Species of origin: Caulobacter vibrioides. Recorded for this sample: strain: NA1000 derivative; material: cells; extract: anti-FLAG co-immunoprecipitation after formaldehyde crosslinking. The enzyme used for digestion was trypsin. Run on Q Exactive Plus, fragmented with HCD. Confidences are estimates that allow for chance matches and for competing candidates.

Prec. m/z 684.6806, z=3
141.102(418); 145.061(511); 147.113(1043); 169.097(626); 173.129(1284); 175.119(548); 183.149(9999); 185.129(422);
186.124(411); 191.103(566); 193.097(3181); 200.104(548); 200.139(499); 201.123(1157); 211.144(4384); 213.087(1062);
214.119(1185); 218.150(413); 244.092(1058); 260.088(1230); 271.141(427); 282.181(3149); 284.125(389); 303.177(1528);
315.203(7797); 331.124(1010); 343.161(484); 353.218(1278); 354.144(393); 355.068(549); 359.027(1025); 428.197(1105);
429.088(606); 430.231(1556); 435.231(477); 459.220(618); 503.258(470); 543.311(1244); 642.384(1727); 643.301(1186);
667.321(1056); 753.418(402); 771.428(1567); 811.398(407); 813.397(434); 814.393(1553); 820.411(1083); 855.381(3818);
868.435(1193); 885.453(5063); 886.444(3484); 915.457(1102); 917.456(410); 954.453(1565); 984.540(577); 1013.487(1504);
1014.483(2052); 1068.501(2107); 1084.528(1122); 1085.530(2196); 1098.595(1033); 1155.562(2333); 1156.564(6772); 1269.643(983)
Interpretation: SGDAKPSPDVNVNEVLDPAK
How sure: firm, 99%
Not ruled out: none
Modified residues: none
Elemental formula: C87H142N24O33
Share of listed intensity explained: 40%
Backbone bonds with an ion: 16 of 19
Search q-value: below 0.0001
Protein match: DUF1232 domain-containing protein (CCNA_00122, A0A0H3C3T9)
Protein positions: 2-21
Order taken from the database: S1-G2, P6-S7, P8-D9
Peaks accounted for: 145.061 = b2 | 147.113 = y1 | 200.139 = y2-H2O | 201.123 = y2-NH3 | 218.150 = y2 | 244.092 = internal-GDA | 260.088 = b3 | 284.125 = internal-DPA | 315.203 = y3 | 331.124 = b4 | 343.161 = internal-VNE | 428.197 = b9++ | 430.231 = y4 | 459.220 = b5 | 543.311 = y5 | 642.384 = y6 | 643.301 = b7 | 753.418 = y7-H2O | 771.428 = y7 | 855.381 = b9 | 868.435 = y8-NH3 | 885.453 = y8 | 954.453 = b10 | 984.540 = y9 | 1068.501 = b11 | 1098.595 = y10